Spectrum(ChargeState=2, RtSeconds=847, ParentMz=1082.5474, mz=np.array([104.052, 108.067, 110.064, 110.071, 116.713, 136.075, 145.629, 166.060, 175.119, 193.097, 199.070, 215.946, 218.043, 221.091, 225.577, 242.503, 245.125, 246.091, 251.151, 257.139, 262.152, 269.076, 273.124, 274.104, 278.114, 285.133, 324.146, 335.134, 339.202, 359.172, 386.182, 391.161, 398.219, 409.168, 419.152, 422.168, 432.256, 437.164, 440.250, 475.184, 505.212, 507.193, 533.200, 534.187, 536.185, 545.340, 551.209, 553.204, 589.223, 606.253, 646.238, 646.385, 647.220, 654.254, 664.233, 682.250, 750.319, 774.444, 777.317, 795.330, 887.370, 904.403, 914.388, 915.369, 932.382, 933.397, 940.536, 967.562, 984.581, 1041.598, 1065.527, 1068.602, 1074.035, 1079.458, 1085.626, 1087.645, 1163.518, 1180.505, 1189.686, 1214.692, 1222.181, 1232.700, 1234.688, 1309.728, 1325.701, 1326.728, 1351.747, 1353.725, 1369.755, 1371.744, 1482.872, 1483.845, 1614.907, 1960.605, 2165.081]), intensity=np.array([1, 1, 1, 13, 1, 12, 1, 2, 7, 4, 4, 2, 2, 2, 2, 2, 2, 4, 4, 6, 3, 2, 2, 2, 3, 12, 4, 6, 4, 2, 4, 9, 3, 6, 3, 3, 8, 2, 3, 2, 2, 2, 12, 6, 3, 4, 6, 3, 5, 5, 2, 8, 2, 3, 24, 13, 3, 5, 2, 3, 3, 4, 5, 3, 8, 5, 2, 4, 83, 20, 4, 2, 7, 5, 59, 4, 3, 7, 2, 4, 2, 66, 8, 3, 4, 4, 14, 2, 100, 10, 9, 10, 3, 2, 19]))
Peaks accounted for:
- 104.052: immonium M
- 110.071: immonium H
- 136.075: immonium Y
- 175.119: y1
- 193.097: int GY-CO
- 199.070: b2-H2O
- 221.091: int GY
- 245.125: y2-NH3
- 246.091: int NM
- 251.151: int IH
- 257.139: int HF-CO
- 262.152: y2
- 274.104: b3
- 278.114: int YN
- 285.133: int HF
- 335.134: int GYN
- 339.202: int PLQ
- 359.172: int NMI
- 386.182: int HFT
- 398.219: int IHF
- 409.168: a4
- 419.152: b4-H2O
- 422.168: int SGYN
- 432.256: y4
- 437.164: b4
- 440.250: int TPLQ
- 533.200: b5-H2O
- 534.187: b5-NH3
- 545.340: y5
- 551.209: b5
- 646.385: y6
- 654.254: a6
- 664.233: b6-H2O
- 682.250: b6
- 774.444: y7
- 777.317: b7-H2O
- 795.330: b7
- 914.388: b8-H2O
- 915.369: b8-NH3
- 932.382: b8
- 967.562: y9-NH3
- 984.581: y9
- 1068.602: y10-NH3
- 1074.035: p-NH3^2+
- 1079.458: b9
- 1085.626: y10
- 1180.505: b10
- 1214.692: y11-H2O
- 1232.700: y11
- 1351.747: y12-H2O
- 1369.755: y12
Likeliest peptide: ESGYNMIHFTPLQTLGLSR (confidence 99%)
Modifications: none; Elemental formula: C96H150N26O29S; Share of listed intensity explained: 76%; Cleavages seen: 14 of 18; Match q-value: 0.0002; Precursor neutral mass: 2163.080 Da

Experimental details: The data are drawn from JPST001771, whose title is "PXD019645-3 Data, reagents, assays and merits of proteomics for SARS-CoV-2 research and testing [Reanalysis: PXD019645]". Sample details: material: cells. Digestion was done with trypsin. Spectrometer: Orbitrap Fusion Lumos.